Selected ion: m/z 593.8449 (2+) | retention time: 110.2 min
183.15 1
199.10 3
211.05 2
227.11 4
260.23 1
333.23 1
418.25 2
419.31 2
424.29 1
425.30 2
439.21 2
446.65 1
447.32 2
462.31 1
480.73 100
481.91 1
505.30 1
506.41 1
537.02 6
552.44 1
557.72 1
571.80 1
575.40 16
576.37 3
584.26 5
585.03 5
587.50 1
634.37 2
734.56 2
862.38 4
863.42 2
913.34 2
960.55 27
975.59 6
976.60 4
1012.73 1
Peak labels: 734.56 = y6 | 960.55 = y8 +PE | 480.73 = y8++ | 227.11 = b2 +IL | 199.10 = a2 | 585.03 = p-H2O++
Assignment: ILPEFEALVR (99%)
Calculated mass: 1185.6758 Da; Precursor mass error: -0.4 ppm; Explained intensity: 65%; Bonds covered: 2 of 9; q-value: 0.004; Protein's organism: Bacillus subtilis; Precursor neutral mass: 1185.675 Da; Order not shown by the fragments: P3-E4, F5-R10

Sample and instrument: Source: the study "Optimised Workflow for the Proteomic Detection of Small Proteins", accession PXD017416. The sample comes from Bacillus subtilis subsp. subtilis str. 168. Sample conditions: strain: 168 trp+; material: cells; extract: trypsin digest; method: LTQ Orbitrap Elite, CID. The protease here was trypsin. Spectra were acquired by CID fragmentation. MS2 resolution: low (0.5 m/z tolerance).